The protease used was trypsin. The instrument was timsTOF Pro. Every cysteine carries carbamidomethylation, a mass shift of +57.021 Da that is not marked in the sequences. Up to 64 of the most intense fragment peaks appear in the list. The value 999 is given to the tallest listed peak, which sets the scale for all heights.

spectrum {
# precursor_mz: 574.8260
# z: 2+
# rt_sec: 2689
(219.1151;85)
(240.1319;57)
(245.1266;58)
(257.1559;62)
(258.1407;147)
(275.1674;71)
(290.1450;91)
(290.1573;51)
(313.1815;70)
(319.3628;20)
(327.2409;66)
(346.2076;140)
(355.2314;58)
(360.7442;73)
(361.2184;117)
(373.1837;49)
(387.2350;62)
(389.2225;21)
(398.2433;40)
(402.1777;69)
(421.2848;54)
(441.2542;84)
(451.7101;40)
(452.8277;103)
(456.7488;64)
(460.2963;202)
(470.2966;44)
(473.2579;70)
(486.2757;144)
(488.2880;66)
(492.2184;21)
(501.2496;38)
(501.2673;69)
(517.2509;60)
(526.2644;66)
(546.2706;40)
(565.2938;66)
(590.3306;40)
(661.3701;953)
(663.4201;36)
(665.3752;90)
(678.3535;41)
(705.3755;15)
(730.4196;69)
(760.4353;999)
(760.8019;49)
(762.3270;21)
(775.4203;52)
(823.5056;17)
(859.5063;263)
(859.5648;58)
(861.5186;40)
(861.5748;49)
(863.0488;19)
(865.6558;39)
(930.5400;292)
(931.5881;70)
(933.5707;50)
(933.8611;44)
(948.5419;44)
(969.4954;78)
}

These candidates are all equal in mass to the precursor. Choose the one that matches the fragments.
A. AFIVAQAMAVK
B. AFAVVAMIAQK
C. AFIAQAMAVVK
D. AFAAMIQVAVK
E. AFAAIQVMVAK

(B)
Counting the matched b and y ions gives 2 for A, 11 for B, 2 for C, 5 for D and 4 for E.

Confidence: 0.99
Fragment matches: 275.1674: y2; 346.2076: y3; 590.3306: y5; 661.3701: y6; 760.4353: y7; 859.5063: y8; 930.5400: y9; 219.1151: b2; 290.1450: b3; 389.2225: b4; 488.2880: b5; 258.1407: y2-NH3